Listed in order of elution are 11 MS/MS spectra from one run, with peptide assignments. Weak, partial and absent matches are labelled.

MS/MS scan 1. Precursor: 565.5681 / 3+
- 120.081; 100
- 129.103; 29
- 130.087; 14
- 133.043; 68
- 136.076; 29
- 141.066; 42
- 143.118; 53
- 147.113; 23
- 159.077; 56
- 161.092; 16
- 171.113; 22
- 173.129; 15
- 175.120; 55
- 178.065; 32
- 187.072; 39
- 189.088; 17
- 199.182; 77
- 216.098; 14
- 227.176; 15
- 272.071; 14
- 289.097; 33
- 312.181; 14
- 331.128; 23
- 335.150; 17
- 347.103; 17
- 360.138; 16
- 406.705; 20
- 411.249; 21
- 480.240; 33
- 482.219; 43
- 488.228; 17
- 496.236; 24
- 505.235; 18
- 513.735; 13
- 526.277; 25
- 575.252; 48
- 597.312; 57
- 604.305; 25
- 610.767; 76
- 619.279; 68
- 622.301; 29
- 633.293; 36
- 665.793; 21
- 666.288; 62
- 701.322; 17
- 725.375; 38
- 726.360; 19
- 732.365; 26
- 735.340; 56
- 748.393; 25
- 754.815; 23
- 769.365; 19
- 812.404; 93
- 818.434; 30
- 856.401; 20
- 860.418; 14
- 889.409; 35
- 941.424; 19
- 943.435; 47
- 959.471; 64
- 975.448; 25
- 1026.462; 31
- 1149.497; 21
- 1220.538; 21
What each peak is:
120.081: Imm-F
133.043: Imm-C(cam)
159.077: a2
175.120: y1
187.072: b2
335.150: y2
347.103: b3
360.138: C[+57.0215]QA internal
482.219: y3
488.228: y7++
526.277: QLHF internal
575.252: y8++
610.767: y9++
619.279: y4
665.793: y10-H2O++
666.288: y10-NH3++
732.365: y5
754.815: y11++
860.418: y6
975.448: y7
1149.497: y8
1220.538: y9
Plausible peptides: {"GEC[+57.0215]QAC[+71.0371]DQLHFC[+57.0215]R": "90%"}
Intensity explained: 40% | Protein: Zinc finger CCCH-type antiviral protein 1-like (ZC3HAV1L, Q96H79) | Residues the ladder does not order: G1-E2

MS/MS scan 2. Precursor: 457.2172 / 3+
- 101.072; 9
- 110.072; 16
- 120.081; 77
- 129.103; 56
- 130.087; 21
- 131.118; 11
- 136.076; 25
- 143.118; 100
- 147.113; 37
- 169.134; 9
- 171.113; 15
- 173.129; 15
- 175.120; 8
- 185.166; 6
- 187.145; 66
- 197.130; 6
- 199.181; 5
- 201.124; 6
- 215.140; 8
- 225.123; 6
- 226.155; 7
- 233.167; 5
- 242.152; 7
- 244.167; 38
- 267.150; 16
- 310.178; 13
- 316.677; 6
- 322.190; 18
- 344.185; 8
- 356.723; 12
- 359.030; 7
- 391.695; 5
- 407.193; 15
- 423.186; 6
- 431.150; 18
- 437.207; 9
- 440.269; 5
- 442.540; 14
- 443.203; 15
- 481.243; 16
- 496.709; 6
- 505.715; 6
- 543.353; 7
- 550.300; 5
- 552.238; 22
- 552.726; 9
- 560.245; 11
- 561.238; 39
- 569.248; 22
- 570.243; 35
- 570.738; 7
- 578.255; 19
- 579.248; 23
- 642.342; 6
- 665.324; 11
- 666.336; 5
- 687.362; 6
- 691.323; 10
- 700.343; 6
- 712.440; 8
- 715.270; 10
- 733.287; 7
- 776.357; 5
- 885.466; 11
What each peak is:
120.081: Imm-F
129.103: y1-H2O
130.087: y1-NH3
136.076: Imm-Y
147.113: y1
187.145: a2
197.130: b2-H2O
215.140: b2
310.178: y2
407.193: y3-NH3
481.243: y4
578.255: y9++
579.248: y5-NH3
715.270: y6-H2O
Plausible peptides: {"TIFFKDDGNYK with a sodium ion in place of a proton (+21.982 Da) (unlocalised)": "90%"}
Protein: Green fluorescent protein (GFP, P42212)

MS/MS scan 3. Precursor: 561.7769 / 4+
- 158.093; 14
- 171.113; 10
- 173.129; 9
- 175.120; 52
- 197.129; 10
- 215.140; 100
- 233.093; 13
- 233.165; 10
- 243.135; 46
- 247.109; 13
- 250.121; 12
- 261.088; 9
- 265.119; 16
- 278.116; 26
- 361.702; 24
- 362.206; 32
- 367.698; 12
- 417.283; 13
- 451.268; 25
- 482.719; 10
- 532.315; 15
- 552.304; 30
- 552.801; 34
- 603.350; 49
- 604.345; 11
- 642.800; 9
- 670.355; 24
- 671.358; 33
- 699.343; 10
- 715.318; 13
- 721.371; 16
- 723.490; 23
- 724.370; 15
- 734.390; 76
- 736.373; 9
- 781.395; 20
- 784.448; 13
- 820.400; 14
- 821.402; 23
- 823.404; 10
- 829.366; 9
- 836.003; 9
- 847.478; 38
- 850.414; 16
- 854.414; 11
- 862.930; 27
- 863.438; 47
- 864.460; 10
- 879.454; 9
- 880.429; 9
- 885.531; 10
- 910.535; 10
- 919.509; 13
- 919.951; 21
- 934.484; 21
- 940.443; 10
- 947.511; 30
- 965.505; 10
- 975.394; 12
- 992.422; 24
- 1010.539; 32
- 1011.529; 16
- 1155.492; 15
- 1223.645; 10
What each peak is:
215.140: a2
243.135: b2
367.698: y6++
417.283: y3
532.315: y4
603.350: y5
724.370: y12++
734.390: y6
781.395: y13++
847.478: y7
854.414: y14-NH3++
862.930: y14++
863.438: y14++ M+1
919.951: y15++
1010.539: y8
1223.645: y10
Plausible peptides: {"LEYNYNSHNVYIMADK[+14.0157]QK": "75%", "LEYNYNSHNVYIMADKQK[+14.0157]": "5%", "another sequence or form": "20%"}
The doubt is over which residue is modified.
Protein: Green fluorescent protein (GFP, P42212)

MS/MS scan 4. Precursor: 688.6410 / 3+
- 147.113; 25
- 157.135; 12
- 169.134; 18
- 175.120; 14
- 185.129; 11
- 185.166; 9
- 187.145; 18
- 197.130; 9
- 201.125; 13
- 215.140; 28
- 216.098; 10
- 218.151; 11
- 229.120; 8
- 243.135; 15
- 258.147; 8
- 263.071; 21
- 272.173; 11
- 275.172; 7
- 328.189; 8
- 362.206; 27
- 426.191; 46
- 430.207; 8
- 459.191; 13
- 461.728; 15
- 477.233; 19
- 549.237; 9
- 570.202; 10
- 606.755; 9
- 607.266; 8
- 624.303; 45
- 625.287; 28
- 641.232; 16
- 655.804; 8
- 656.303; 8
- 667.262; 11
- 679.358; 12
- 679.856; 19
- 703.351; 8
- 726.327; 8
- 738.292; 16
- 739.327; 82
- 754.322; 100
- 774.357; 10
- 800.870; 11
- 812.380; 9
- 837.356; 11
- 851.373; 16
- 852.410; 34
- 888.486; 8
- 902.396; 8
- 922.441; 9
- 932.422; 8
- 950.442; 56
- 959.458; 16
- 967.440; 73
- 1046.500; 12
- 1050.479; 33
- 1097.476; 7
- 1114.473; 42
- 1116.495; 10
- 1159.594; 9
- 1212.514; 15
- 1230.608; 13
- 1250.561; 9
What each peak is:
147.113: y1
157.135: a2
169.134: PV-CO internal
185.129: b2
197.130: PV internal
201.125: DL-CO internal
216.098: SQ internal
229.120: DL internal
258.147: y2-NH3
263.071: M[+15.9949]D internal
275.172: y2
362.206: y3
426.191: b7++
459.191: PVM[+15.9949]D internal
477.233: y4
549.237: b9++
570.202: C[+71.0371]HEE internal
606.755: b10++
607.266: y10++
624.303: y5
625.287: b5
655.804: y11++
656.303: y11++ M+1
726.327: a6
739.327: y6
754.322: b6
851.373: b7
852.410: y7
932.422: b8-H2O
950.442: b8
967.440: y8
1050.479: y9-CH4SO
1097.476: b9
1114.473: y9
1212.514: b10
Plausible peptides: {"IAC[+71.0371]HEEPVM[+15.9949]DLDFDSQK": "70%", "another sequence or form": "30%"}

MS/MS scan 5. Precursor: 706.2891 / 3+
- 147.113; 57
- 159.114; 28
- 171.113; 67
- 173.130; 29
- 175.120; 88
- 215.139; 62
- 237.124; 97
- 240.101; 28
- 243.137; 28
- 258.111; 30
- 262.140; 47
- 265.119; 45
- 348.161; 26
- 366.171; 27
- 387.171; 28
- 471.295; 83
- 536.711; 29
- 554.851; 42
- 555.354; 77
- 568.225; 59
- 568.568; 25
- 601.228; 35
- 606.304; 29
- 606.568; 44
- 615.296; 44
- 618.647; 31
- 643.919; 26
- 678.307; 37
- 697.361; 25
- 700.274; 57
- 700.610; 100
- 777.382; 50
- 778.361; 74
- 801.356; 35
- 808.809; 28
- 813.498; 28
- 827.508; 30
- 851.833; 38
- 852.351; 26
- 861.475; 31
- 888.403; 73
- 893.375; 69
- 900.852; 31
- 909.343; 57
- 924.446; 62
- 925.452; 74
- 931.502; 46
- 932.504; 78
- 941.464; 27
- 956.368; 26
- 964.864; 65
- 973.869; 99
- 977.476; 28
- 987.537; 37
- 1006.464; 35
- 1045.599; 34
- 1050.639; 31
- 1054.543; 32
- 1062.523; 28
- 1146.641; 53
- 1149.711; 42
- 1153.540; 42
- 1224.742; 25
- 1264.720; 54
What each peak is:
171.113: b2
175.120: y1
601.228: y8-NH3++
606.568: y14+++
615.296: y4
700.274: precursor-H2O+++
700.610: precursor-NH3+++
801.356: y5
851.833: y13++
888.403: y6
900.852: y14-NH3++
909.343: y14++
964.864: y15-H2O++
973.869: y15++
Plausible peptides: {"GLEDNQGGQYESWNYYR and a potassium ion in place of a proton (+37.956 Da), position not fixed by the fragments": "40%", "another sequence or form": "60%"}

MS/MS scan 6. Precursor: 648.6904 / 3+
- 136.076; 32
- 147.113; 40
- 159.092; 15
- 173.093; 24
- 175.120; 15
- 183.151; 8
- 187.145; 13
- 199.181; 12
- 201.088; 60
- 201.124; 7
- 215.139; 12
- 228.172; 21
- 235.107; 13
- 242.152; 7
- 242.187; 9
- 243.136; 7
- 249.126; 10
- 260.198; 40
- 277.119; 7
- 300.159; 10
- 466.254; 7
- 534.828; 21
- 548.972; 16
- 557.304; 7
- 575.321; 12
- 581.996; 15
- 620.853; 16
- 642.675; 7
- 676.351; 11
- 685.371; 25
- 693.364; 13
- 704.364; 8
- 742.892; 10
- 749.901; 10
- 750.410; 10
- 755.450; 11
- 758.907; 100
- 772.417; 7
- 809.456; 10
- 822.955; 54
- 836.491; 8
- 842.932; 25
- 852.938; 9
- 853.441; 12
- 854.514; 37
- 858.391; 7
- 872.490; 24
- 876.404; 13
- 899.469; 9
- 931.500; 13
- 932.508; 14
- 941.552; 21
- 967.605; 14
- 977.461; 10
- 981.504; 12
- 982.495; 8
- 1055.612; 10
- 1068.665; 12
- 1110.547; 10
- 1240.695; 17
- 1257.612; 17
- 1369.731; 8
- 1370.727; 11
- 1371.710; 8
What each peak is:
147.113: y1
173.093: a2
187.145: TL-CO internal
201.088: b2
215.139: TL internal
228.172: VK internal
242.187: y2-H2O
243.136: IE internal
249.126: FE-CO internal
260.198: y2
277.119: FE internal
300.159: b3
534.828: y9++
548.972: y14+++
557.304: b5-H2O
575.321: b5
581.996: y15+++
620.853: y11++
685.371: y12++
704.364: b6
749.901: y13-H2O++
750.410: y13-H2O++ M+1
755.450: y6
758.907: y13++
822.955: y14++
842.932: b15++
854.514: y7
872.490: y15++
876.404: b8
899.469: b16++
967.605: y8
977.461: b9
1240.695: y11
1369.731: y12
1370.727: y12 M+1
Plausible peptides: {"AEVKFEGDTLVN[-17.0265]RIELK": "70%", "another sequence or form": "30%"}

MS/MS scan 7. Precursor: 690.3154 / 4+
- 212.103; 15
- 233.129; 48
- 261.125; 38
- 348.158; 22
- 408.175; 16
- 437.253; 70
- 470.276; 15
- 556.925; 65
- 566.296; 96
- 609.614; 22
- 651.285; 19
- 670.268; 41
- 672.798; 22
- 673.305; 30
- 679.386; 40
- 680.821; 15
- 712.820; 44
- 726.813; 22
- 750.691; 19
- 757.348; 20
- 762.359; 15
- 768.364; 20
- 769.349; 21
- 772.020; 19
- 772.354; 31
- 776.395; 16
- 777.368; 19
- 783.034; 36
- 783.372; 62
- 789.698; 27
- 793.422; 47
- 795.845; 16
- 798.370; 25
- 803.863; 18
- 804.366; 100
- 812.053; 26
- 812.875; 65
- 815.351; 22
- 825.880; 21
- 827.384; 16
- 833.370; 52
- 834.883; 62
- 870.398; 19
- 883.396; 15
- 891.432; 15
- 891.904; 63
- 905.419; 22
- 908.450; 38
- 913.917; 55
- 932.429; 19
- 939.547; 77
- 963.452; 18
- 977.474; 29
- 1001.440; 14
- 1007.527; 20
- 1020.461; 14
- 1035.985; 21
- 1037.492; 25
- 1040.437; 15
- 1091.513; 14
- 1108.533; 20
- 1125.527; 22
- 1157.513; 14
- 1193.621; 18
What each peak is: no ion series assigned
Plausible peptides: no peptide assigned

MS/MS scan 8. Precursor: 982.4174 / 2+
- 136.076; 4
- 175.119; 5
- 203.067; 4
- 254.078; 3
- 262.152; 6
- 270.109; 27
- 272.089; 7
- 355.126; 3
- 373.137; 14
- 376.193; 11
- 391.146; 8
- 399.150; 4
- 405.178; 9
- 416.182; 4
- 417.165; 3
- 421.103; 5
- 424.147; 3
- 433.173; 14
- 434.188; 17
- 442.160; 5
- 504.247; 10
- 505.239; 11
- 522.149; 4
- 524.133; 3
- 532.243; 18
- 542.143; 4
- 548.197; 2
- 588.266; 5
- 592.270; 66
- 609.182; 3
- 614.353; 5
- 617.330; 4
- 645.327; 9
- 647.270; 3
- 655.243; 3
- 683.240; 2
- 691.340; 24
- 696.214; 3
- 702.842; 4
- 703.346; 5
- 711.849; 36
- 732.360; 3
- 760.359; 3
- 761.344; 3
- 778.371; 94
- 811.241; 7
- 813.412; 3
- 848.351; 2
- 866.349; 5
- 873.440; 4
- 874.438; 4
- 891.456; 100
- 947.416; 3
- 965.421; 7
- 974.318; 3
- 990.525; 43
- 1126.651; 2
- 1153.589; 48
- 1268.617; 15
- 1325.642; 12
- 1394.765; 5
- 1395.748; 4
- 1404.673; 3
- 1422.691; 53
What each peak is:
136.076: Imm-Y
175.119: y1
203.067: b2
262.152: y2
270.109: PGD internal
272.089: b3-H2O
373.137: b4-H2O
376.193: y3
391.146: b4
421.103: C[+47.9847]PGD internal
433.173: PGDY internal
505.239: y4
524.133: b5-H2O
532.243: PGDYV internal
542.143: b5
592.270: y5
645.327: PGDYVL internal
691.340: y6
696.214: b7
702.842: y13-H2O++
703.346: y13-H2O++ M+1
711.849: y13++
760.359: y7-H2O
761.344: y7-NH3
778.371: y7
811.241: b8
873.440: y8-H2O
874.438: y8-NH3
891.456: y8
990.525: y9
1153.589: y10
1268.617: y11
1325.642: y12
1404.673: y13-H2O
1422.691: y13
Plausible peptides: {"DSSTC[+47.9847]PGDYVLSVSENSR": "90%"}
Intensity explained: 84% | Protein: Crk-like protein (CRKL, P46109) | Residues the ladder does not order: D1-S2, S3-T4

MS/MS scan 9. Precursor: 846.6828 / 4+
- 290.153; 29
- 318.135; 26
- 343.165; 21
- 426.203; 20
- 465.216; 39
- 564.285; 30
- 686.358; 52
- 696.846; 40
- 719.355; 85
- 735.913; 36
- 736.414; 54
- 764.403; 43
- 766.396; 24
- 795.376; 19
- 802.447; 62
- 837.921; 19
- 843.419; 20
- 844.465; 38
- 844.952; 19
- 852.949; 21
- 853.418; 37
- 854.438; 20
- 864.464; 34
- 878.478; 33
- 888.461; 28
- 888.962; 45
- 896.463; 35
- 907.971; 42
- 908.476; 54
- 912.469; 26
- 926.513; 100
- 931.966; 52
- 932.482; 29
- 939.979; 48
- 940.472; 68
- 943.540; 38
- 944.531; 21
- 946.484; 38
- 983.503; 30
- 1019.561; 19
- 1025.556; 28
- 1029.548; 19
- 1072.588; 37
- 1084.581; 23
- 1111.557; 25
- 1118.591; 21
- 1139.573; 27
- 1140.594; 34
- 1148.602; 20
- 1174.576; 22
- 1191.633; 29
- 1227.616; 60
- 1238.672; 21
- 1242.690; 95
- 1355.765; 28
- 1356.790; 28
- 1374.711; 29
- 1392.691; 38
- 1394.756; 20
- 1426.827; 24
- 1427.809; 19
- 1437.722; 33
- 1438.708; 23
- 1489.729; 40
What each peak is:
290.153: b3
696.846: b12++
735.913: y14++
736.414: y14++ M+1
852.949: y16++
864.464: y17-CH4SO++
896.463: y17++
939.979: y18++
1019.561: b9
1148.602: b10
1174.576: y22-NH3++
1392.691: b12
1489.729: b28-NH3++
Plausible peptides: {"AFAM[+15.9949]IIDKLEEDISSSM[+15.9949]TNSTAASRPPVTLR": "40%", "another sequence or form": "60%"}

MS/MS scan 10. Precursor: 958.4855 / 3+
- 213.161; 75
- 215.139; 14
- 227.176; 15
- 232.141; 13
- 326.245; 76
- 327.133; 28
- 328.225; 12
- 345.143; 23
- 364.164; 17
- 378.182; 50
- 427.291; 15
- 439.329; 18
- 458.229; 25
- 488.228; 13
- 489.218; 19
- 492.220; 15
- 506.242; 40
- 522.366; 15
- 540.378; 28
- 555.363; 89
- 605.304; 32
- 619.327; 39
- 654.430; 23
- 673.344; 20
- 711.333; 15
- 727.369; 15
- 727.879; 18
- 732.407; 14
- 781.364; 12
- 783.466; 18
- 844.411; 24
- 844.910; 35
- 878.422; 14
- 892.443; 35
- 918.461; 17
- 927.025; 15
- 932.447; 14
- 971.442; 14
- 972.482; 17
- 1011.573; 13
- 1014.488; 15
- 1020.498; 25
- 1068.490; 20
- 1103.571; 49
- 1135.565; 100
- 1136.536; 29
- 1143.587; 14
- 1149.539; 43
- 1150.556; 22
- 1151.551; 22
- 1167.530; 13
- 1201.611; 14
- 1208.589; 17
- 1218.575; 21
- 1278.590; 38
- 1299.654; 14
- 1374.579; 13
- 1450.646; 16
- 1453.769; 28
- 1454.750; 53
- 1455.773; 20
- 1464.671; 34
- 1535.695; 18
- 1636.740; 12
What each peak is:
213.161: b2
326.245: b3
328.225: LIT internal
378.182: y3
439.329: b4
488.228: y4-H2O
489.218: y4-NH3
506.242: y4
522.366: b5-H2O
540.378: b5
619.327: y5
732.407: y6
892.443: y7
1020.498: y8
1068.490: y17++
1149.539: y9
1167.530: y19++
1278.590: y10
1464.671: y11
1535.695: y12
1636.740: y13
Plausible peptides: {"VILITPTPLC[+57.0215]ETAWEEQC[+57.0215]IIQGC[+71.0371]K": "75%", "another sequence or form": "25%"}

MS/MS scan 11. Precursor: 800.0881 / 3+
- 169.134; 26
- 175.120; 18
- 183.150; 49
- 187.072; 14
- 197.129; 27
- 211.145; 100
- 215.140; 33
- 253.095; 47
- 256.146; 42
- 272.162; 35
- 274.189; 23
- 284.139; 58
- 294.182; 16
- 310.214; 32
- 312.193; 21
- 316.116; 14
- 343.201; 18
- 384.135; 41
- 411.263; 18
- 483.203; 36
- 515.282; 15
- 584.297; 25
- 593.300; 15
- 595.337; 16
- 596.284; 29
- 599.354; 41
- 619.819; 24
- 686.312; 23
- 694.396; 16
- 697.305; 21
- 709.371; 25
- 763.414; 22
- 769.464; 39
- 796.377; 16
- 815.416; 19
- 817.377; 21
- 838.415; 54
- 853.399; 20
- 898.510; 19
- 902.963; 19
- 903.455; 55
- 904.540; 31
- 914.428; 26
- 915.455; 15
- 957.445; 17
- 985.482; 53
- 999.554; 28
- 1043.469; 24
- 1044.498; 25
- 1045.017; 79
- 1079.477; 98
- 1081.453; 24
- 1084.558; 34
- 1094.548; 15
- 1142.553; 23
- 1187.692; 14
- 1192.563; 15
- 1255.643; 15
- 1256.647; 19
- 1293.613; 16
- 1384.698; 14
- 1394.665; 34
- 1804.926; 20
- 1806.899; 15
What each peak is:
175.120: y1
183.150: a2
211.145: b2
294.182: PVP internal
310.214: b3
312.193: PTL internal
411.263: PTLV internal
694.396: PWPTLV internal
796.377: y7
903.455: y16++
904.540: b8
1045.017: y18++
1094.548: y19++
1187.692: b11-H2O
Plausible peptides: {"LPVPWPTLVTTFSYGVQCFSR": "55%", "another sequence or form": "45%"}

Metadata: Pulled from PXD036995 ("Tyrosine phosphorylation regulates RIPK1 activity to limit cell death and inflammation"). Taxonomy: Homo sapiens. The study asks how tyrosine phosphorylation of RIPK1 regulates TNF-induced cell death and inflammation. For the proteomics part, Flag-tagged human RIPK1 was overexpressed in HEK293T cells and immunoprecipitated to identify associated proteins, including candidate kinases, by LC-MS/MS of excised gel bands. Recorded for this sample: strain: HEK293T; material: cells; genotype: overexpression of Flag-tagged human RIPK1; treatment: anti-Flag pull-down of Flag-RIPK1; extract: anti-Flag immunoprecipitate, in-gel tryptic digest. The peptides come from proteins digested with trypsin. Data were collected with HCD fragmentation on Orbitrap Fusion.